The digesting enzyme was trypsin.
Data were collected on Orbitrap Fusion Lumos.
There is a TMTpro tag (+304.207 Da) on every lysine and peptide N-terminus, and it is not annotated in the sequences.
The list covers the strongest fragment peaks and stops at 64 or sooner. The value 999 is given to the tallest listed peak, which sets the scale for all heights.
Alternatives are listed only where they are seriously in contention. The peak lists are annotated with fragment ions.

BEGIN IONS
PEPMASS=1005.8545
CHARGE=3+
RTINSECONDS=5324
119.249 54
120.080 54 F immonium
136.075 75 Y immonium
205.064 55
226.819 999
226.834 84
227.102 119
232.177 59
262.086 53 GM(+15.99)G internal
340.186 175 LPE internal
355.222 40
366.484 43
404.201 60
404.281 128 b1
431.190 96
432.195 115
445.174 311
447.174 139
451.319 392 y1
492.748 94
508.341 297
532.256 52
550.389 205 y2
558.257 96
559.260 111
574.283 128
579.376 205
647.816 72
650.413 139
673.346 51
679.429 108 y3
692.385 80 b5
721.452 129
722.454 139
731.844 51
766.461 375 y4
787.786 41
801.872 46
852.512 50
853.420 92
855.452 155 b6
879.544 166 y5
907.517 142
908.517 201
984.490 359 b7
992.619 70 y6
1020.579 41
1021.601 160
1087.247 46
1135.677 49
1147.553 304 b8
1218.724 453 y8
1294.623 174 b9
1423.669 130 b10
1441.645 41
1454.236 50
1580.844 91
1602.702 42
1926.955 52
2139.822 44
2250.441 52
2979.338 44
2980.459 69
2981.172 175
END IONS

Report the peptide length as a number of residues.
22 residues.

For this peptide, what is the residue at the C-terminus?
K, that is, lysine.

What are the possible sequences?
VSGGSYEYFEGM(+15.99)GLPELISEVK (prob. 0.99)

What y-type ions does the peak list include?
y1, y2, y3, y4, y5, y6 and y8.

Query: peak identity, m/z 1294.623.
m/z 1294.623, ion b9, the first 9 residues (VSGGSYEYF), charge 1+.

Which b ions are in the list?
b1, b5, b6, b7, b8, b9 and b10.

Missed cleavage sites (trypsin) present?
Missed cleavages: none.